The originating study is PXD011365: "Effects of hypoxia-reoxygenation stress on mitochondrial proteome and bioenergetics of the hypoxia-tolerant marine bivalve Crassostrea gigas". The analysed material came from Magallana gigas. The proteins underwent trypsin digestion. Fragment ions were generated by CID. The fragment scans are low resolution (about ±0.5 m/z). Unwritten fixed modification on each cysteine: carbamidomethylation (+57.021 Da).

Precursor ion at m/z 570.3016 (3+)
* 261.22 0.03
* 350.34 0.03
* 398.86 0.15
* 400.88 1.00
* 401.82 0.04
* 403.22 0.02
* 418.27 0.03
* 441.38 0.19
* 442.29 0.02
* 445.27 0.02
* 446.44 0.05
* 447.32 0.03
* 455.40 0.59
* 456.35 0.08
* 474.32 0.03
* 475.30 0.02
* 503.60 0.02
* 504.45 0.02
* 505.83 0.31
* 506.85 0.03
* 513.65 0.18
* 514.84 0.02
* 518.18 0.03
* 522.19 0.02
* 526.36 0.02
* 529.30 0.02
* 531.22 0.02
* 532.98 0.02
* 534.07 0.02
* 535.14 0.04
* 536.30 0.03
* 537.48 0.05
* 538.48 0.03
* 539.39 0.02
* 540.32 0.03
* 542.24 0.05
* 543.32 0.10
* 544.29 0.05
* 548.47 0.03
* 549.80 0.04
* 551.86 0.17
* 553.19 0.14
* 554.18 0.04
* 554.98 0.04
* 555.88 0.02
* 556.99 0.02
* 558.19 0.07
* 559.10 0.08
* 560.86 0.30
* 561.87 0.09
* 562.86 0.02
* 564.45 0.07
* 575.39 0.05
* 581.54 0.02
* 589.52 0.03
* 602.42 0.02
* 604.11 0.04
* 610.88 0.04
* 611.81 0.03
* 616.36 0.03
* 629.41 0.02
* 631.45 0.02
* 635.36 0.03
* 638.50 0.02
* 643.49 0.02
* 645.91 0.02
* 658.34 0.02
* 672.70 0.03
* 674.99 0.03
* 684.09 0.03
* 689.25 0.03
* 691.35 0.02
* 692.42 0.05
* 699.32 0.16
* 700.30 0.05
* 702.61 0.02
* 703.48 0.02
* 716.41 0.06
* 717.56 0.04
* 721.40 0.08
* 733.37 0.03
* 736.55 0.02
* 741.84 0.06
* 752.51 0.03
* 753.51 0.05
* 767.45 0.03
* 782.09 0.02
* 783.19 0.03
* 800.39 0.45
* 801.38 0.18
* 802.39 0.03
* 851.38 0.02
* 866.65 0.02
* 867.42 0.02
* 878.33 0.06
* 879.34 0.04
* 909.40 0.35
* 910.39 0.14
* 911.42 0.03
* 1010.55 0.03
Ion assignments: 261.22 -> y2 | 800.39 -> y7 | 400.88 -> y7(2+) | 1010.55 -> y9 | 505.83 -> y9(2+) | 699.32 -> b6 | 398.86 -> b7(2+) | 909.40 -> b8 | 455.40 -> b8(2+) | 553.19 -> b10(2+) or b5-NH3 | 700.30 -> b6+i | 801.38 -> y7+i | 910.39 -> b8+i
Peptide: NREGIEPLPVEDVNK (prob. 98%)
Calculated mass: 1707.8792 Da | Mass error: +2.2 ppm | Cleavages seen: 4 of 14 | Measured neutral mass: 1707.883 Da | Residues the ladder does not order: N1-E6, P9-V13, N14-K15